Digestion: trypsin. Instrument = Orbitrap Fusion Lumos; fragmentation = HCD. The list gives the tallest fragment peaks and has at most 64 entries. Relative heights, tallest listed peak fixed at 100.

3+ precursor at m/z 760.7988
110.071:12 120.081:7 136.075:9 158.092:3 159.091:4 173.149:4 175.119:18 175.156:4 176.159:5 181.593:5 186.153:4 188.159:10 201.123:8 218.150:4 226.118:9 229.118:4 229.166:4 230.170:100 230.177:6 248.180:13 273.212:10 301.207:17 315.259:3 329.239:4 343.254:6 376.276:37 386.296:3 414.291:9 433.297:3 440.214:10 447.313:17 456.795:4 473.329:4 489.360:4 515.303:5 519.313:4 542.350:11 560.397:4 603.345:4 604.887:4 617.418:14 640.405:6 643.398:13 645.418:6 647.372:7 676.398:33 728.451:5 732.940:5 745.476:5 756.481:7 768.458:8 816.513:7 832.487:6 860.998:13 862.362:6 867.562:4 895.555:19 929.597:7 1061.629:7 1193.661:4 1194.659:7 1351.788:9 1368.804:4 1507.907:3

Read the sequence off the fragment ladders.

Precursor m/z 760.7988, charge 3+, neutral mass 2279.375 Da.

y series | from C-terminus | start H2O + H+ (19.018):
y1 376.276: +357.258 = K(+229.16)
y2 447.313: +71.037 = A
y3 560.397: +113.084 = L/I
y4 617.418: +57.021 = G
y5 745.476: +128.058 = Q
y6 816.513: +71.037 = A
y7 929.597: +113.084 = L/I
y ion 1368.804: +439.207 = a stretch of undetermined residues
Step from the final y ion to the whole peptide (MH+): 911.58 = a stretch of undetermined residues

b ions: N-terminus first, starting mass one proton (1.007):
b1 301.207: +300.200 = A with the terminal +229.16
b2 414.291: +113.084 = L/I
b3 542.350: +128.059 = Q
b4 643.398: +101.048 = T
b5 756.481: +113.083 = L/I
b ion 1351.788: +595.307 = a stretch of undetermined residues

Given the precursor mass, the b ion at 756.481 and the y ion at 1368.804 break bonds that are 156.10 apart: R

So far the sequence reads [TMT6plex]-ALQTLR(439.207 Da)LAQGLAK[TMT6plex], with masses in place of the unread parts. L = Leu or Ile.

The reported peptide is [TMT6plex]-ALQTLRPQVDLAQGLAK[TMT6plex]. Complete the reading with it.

PQVD weighs 439.207, for the gap of 439.207.
The peptide's calculated mass is 2279.373 Da.

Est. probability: 99%
Fragment ions: 201.123 int(DL-CO) | 226.118 int(PQ) | 229.118 int(DL) | 230.170 whole tag | 273.212 a1+ | 301.207 b1+ | 376.276 y1+ | 386.296 a2+ | 414.291 b2+ | 440.214 int(PQVD) | 447.313 y2+ | 456.795 b6++ | 542.350 b3+ | 560.397 y3+ | 617.418 y4+ | 643.398 b4+ | 676.398 b10++ | 728.451 y5-NH3+ | 732.940 b11++ | 745.476 y5+ | 756.481 b5+ | 768.458 b12++ | 816.513 y6+ | 832.487 b13++ | 860.998 b14++ | 895.555 b6-NH3+ | 929.597 y7+ | 1351.788 b10+ | 1368.804 y11+